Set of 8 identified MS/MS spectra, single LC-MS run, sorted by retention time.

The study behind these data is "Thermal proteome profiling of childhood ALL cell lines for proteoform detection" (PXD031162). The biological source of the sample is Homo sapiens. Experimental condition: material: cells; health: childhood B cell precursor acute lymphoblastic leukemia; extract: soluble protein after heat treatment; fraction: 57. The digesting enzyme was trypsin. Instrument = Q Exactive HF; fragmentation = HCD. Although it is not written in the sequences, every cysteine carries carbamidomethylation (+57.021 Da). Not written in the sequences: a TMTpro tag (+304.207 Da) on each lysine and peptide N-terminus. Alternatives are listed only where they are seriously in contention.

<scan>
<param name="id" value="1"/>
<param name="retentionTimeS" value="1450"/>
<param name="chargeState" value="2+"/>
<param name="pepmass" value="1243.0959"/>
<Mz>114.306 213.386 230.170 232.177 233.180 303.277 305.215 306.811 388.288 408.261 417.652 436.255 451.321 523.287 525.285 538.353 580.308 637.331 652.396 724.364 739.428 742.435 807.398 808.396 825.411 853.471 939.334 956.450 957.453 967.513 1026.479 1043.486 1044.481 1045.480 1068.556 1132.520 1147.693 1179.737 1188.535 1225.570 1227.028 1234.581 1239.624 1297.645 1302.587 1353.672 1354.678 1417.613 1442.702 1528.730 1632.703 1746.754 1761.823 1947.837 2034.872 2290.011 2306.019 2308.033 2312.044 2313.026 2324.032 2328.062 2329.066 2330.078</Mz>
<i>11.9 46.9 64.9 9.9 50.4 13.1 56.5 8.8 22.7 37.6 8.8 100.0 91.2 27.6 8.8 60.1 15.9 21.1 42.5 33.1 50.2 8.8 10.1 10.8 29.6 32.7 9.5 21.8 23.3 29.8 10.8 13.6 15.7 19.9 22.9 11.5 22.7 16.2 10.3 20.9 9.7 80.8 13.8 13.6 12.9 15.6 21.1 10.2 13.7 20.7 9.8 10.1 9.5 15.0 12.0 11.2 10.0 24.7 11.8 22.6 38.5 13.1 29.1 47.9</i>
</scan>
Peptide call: MSGGSTMSSGGGNTNNSNSK at M+2
Certainty: 99%
Fragment assignments: 451.321 y(1), 538.353 y(2), 652.396 y(3), 739.428 y(4), 853.471 y(5), 967.513 y(6), 1068.556 y(7), 1239.624 y(9), 1353.672 y(11), 436.255 b(1), 523.287 b(2), 580.308 b(3), 637.331 b(4), 724.364 b(5), 825.411 b(6), 956.450 b(7), 1043.486 b(8), 807.398 b(6)-H2O, 408.261 a(1), 305.215 intact tag, 808.396 b(6)-H2O iso1, 957.453 b(7) iso1, 1044.481 b(8) iso1, 1045.480 b(8) iso2, 1354.678 y(11) iso1

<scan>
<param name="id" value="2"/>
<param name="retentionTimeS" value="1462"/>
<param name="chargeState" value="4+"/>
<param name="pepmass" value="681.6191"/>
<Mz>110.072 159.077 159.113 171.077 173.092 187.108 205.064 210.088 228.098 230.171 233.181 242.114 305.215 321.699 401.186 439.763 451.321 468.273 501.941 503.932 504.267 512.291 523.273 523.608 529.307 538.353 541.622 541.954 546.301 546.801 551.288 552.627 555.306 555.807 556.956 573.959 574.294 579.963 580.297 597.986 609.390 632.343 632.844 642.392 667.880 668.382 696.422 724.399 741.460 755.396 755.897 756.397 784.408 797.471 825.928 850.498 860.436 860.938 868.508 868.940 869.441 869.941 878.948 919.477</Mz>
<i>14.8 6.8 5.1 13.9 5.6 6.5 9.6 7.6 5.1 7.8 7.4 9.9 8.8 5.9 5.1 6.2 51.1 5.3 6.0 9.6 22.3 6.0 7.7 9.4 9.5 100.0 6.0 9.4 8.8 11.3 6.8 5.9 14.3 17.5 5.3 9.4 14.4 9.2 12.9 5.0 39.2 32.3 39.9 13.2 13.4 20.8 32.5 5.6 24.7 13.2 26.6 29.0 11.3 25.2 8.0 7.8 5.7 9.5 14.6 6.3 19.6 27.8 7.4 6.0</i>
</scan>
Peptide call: SHLVHGSSPGVM(+15.99)GTSVATSASK at M+2
Certainty: 99%
Fragment assignments: 451.321 y(1), 538.353 y(2), 609.390 y(3), 696.422 y(4), 797.471 y(5), 868.508 y(6), 529.307 b(2), 642.392 b(3), 321.699 b(3) 2+, 741.460 b(4), 439.763 b(5) 2+, 468.273 b(6) 2+, 555.306 b(8) 2+, 632.343 b(10) 2+, 755.396 b(12) 2+, 503.932 b(12) 3+, 850.498 y(6)-H2O, 546.301 b(8)-H2O 2+, 868.940 b(15)-H2O 2+, 159.077 int(GT), 159.113 int(SV-CO), 173.092 int(AT), 187.108 int(SV), 205.064 int(M(+15.99)G), 242.114 int(SPG), 401.186 int(PGVM(+15.99)), 110.072 H immonium, 305.215 intact tag, 504.267 b(12) 3+ iso1, 546.801 b(8)-H2O 2+ iso1, 555.807 b(8) 2+ iso1, 632.844 b(10) 2+ iso1, 755.897 b(12) 2+ iso1, 756.397 b(12) 2+ iso2, 869.441 b(15)-H2O 2+ iso1, 869.941 b(15)-H2O 2+ iso2

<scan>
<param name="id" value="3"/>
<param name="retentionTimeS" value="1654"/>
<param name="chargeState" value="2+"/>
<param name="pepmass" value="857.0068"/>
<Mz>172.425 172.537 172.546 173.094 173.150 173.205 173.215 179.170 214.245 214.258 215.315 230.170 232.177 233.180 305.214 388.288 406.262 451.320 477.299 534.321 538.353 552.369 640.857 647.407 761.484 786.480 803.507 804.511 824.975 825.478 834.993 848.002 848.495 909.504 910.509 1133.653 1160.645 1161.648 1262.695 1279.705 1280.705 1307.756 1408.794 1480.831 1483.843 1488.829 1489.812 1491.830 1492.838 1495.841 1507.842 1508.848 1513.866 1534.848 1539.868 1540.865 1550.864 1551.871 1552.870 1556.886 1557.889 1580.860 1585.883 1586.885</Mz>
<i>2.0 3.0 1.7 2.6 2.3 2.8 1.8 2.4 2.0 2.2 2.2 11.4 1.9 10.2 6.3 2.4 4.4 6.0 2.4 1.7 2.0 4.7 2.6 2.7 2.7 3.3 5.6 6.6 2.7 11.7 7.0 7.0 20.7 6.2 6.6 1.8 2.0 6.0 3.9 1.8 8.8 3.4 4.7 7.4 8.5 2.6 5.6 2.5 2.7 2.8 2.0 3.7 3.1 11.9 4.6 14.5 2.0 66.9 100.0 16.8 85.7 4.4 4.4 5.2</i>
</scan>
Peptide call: TAGLRPMETK at M+1
Certainty: 90%
Fragment assignments: 451.320 y(1), 552.369 y(2), 909.504 y(5), 406.262 b(1), 477.299 b(2), 534.321 b(3), 647.407 b(4), 803.507 b(5), 1160.645 b(8), 786.480 b(5)-NH3, 305.214 intact tag, 804.511 b(5) iso1, 910.509 y(5) iso1, 1161.648 b(8) iso1

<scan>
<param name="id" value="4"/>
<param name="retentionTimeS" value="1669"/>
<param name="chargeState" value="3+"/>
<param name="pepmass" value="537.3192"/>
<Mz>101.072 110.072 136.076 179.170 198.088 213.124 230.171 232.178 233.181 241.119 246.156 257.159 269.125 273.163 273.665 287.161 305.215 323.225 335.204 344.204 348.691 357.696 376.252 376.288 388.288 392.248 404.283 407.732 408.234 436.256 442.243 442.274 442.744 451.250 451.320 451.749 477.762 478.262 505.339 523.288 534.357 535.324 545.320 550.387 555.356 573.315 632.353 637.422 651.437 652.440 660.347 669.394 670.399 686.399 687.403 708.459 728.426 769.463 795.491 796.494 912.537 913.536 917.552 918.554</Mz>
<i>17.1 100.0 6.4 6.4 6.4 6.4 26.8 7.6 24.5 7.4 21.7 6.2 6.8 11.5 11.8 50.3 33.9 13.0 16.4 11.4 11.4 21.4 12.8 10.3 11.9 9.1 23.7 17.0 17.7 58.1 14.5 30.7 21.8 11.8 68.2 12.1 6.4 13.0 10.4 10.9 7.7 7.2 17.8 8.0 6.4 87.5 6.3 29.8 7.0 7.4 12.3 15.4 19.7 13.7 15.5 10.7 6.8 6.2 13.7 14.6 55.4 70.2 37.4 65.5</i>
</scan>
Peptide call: MHIQSAVSK at M+1
Certainty: 98%
Fragment assignments: 451.320 y(1), 637.422 y(3), 708.459 y(4), 795.491 y(5), 436.256 b(1), 573.315 b(2), 287.161 b(2) 2+, 686.399 b(3), 407.732 b(4) 2+, 451.250 b(5) 2+, 442.243 b(5)-H2O 2+, 477.762 b(6)-H2O 2+, 545.320 a(2), 101.072 Q immonium, 110.072 H immonium, 305.215 intact tag, 408.234 b(4) 2+ iso1, 442.744 b(5)-H2O 2+ iso1, 451.749 b(5) 2+ iso1, 478.262 b(6)-H2O 2+ iso1, 687.403 b(3) iso1, 796.494 y(5) iso1

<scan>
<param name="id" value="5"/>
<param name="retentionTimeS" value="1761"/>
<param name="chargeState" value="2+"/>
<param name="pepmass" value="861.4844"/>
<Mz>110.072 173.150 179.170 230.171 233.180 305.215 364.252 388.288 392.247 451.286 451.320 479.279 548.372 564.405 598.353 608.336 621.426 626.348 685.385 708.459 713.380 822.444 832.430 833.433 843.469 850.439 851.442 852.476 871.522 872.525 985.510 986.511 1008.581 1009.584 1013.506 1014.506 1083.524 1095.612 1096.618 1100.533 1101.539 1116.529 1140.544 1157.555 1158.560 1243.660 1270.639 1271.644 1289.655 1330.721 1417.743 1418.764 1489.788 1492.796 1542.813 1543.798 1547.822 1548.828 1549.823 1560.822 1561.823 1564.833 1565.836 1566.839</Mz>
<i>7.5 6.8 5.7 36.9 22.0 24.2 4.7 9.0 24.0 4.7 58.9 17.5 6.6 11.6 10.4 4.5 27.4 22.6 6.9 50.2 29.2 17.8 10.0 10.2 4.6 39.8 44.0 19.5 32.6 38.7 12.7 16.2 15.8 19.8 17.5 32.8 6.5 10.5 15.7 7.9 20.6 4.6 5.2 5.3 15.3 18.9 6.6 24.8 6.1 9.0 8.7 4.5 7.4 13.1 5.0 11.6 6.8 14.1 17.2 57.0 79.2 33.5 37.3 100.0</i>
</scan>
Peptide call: SSFSHYSGLK at M+1
Certainty: 99%
Fragment assignments: 451.320 y(1), 564.405 y(2), 621.426 y(3), 708.459 y(4), 871.522 y(5), 1008.581 y(6), 1095.612 y(7), 392.247 b(1), 479.279 b(2), 626.348 b(3), 713.380 b(4), 850.439 b(5), 1013.506 b(6), 1100.533 b(7), 1157.555 b(8), 1270.639 b(9), 608.336 b(3)-H2O, 832.430 b(5)-H2O, 364.252 a(1), 451.286 a(2), 598.353 a(3), 685.385 a(4), 822.444 a(5), 985.510 a(6), 110.072 H immonium, 305.215 intact tag, 833.433 b(5)-H2O iso1, 851.442 b(5) iso1, 872.525 y(5) iso1, 986.511 a(6) iso1, 1009.584 y(6) iso1, 1014.506 b(6) iso1, 1096.618 y(7) iso1, 1101.539 b(7) iso1, 1158.560 b(8) iso1, 1271.644 b(9) iso1

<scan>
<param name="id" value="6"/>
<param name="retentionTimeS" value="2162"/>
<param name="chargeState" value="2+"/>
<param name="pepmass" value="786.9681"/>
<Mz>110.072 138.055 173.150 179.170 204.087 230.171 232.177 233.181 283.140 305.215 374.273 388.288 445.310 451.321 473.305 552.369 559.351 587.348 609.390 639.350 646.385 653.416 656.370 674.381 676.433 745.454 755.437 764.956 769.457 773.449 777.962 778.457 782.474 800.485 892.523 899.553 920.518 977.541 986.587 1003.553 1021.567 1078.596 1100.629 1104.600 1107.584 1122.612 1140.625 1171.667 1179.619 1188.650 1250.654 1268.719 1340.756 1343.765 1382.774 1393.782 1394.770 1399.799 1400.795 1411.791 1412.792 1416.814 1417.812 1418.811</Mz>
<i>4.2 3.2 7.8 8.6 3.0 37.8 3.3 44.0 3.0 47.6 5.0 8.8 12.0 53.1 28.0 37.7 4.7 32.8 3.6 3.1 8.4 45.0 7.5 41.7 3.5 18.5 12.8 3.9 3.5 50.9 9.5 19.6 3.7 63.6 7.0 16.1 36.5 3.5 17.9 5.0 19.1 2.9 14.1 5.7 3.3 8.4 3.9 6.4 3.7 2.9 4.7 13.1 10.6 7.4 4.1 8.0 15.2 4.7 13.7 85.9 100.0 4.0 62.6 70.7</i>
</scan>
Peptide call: PANSVFTTK
Certainty: 99%
Fragment assignments: 451.321 y(1), 552.369 y(2), 653.416 y(3), 800.485 y(4), 899.553 y(5), 986.587 y(6), 1100.629 y(7), 1171.667 y(8), 473.305 b(2), 587.348 b(3), 674.381 b(4), 773.449 b(5), 920.518 b(6), 1021.567 b(7), 1122.612 b(8), 782.474 y(4)-H2O, 656.370 b(4)-H2O, 755.437 b(5)-H2O, 1003.553 b(7)-H2O, 1104.600 b(8)-H2O, 374.273 a(1), 445.310 a(2), 559.351 a(3), 646.385 a(4), 745.454 a(5), 892.523 a(6), 777.962 prec-H2O 2+, 778.457 prec-NH3 2+, 305.215 intact tag

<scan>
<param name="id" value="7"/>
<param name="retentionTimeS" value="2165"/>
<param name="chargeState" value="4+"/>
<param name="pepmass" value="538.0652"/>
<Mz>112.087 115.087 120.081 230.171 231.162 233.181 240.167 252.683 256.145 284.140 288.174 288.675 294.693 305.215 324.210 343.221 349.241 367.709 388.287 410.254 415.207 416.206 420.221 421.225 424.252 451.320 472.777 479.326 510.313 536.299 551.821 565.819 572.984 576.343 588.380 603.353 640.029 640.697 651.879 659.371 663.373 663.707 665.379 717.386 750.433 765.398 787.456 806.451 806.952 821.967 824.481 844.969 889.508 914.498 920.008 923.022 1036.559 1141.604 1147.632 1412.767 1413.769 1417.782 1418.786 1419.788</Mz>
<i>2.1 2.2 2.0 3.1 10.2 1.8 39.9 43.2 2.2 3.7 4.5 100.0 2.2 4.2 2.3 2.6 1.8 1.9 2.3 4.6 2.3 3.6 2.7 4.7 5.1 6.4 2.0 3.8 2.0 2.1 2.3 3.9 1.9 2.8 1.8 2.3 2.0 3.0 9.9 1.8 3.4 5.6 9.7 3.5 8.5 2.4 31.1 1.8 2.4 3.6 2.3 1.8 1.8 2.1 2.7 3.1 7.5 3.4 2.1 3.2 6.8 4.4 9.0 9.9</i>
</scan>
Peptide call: RN(+0.98)GTLPWLRPDSK
Certainty: 99%
Fragment assignments: 451.320 y(1), 750.433 y(4), 510.313 y(6) 2+, 603.353 y(7) 2+, 651.879 y(8) 2+, 787.456 y(11) 2+, 844.969 y(12) 2+, 231.162 b(1) 2+, 576.343 b(2), 288.675 b(2) 2+, 367.709 b(4) 2+, 424.252 b(5) 2+, 472.777 b(6) 2+, 565.819 b(7) 2+, 806.451 b(11) 2+, 889.508 y(5)-NH3, 717.386 b(4)-NH3, 256.145 int(PW-CO), 284.140 int(PW), 112.087 R-NH3 immonium, 305.215 intact tag, 806.952 b(11) 2+ iso1

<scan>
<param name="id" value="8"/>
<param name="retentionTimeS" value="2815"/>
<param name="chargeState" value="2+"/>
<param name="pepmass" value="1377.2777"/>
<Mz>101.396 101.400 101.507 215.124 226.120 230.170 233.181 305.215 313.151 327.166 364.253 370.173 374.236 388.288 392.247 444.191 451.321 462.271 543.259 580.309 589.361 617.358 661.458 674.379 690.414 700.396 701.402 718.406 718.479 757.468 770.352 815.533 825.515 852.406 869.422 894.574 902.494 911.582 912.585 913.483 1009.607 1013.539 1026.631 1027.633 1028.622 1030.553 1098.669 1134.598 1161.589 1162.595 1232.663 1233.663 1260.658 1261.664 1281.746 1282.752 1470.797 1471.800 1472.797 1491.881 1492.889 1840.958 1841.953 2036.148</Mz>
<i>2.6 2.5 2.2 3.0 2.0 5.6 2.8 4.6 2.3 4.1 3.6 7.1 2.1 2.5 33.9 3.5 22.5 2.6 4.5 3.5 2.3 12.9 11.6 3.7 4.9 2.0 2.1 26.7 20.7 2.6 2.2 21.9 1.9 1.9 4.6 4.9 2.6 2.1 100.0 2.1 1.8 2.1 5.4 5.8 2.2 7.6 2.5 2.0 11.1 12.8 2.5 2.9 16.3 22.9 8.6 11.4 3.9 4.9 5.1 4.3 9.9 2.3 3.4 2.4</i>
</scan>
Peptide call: SPQTPSQMVPLPSANPPGPLK at M+2
Certainty: 99%
Fragment assignments: 451.321 y(1), 661.458 y(3), 718.479 y(4), 815.533 y(5), 912.585 y(6), 1026.631 y(7), 1281.746 y(10), 1491.881 y(12), 392.247 b(1), 617.358 b(3), 718.406 b(4), 902.494 b(6), 1030.553 b(7), 1161.589 b(8), 1260.658 b(9), 1470.797 b(11), 1009.607 y(7)-NH3, 700.396 b(4)-H2O, 364.253 a(1), 589.361 a(3), 690.414 a(4), 1232.663 a(9), 226.120 int(PQ), 313.151 int(PSQ), 327.166 int(PQT), 370.173 int(PSAN), 444.191 int(PSQM), 462.271 int(PPGPL), 543.259 int(PSQMV), 580.309 int(PLPSAN), 305.215 intact tag, 701.402 b(4)-H2O iso1, 1027.633 y(7) iso1, 1162.595 b(8) iso1, 1233.663 a(9) iso1, 1261.664 b(9) iso1, 1282.752 y(10) iso1, 1471.800 b(11) iso1, 1472.797 b(11) iso2, 1492.889 y(12) iso1